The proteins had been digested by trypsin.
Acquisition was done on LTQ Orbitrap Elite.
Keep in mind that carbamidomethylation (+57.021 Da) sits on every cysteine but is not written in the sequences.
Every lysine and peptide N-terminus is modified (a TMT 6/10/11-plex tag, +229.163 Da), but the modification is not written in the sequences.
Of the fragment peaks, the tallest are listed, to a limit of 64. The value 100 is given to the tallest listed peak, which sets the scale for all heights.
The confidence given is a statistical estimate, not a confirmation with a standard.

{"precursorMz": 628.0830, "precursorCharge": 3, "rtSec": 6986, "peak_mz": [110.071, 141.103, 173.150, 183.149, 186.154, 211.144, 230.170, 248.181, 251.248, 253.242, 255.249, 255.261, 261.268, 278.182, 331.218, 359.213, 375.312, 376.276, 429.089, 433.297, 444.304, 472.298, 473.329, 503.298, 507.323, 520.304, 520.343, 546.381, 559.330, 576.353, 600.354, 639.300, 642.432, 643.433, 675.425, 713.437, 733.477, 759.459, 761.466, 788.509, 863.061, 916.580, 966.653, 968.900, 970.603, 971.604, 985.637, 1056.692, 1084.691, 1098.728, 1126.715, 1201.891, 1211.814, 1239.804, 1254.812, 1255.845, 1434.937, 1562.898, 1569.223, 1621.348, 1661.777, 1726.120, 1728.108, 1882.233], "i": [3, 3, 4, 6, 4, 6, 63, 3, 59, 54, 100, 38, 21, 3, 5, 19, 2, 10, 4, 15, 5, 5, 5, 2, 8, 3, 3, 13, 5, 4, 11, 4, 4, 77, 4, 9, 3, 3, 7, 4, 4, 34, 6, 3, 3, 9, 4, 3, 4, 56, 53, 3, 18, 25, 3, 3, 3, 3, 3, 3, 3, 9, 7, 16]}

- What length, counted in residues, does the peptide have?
  A total of 11 residues.

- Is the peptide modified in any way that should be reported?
  No.

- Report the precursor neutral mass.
  1881.227 Da, the result of (m/z minus 1.00728) times 3.

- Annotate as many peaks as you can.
  230.170 intact tag, 331.218 a1, 359.213 b1, 376.276 y1, 433.297 y2, 444.304 a2, 472.298 b2, 507.323 b5 2+, 546.381 y3, 559.330 b3, 643.433 y4, 916.580 b4, 966.653 y7, 1098.728 a6, 1126.715 b6, 1211.814 a7, 1239.804 b7, 1882.233 prec

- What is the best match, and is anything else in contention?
  EISKPLIPLGK
Reliability: confident

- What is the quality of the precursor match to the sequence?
  The m/z should be 628.0830 in theory, so the error is 0.0 ppm.